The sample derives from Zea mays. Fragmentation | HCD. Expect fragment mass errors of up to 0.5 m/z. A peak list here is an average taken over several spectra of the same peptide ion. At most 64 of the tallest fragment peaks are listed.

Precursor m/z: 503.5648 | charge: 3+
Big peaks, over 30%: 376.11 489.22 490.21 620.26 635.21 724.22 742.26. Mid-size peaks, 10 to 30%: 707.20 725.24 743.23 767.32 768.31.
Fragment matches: y4 376.11, y5 +I 489.22, y6 +M 620.26, y7 +F 767.32, b8 742.26, b8-18 724.22, y5 isotope 490.21, b8 isotope 743.23, y7 isotope 768.31
Likeliest peptide: QHSSSGSAFMIGDGK [0.90]
PTMs: none
Chemical formula: C62H97N19O23S
Calculated mass: 1507.6725 Da
Bonds covered: 4 of 14
Order not shown by the fragments: Q1-A8, G12-K15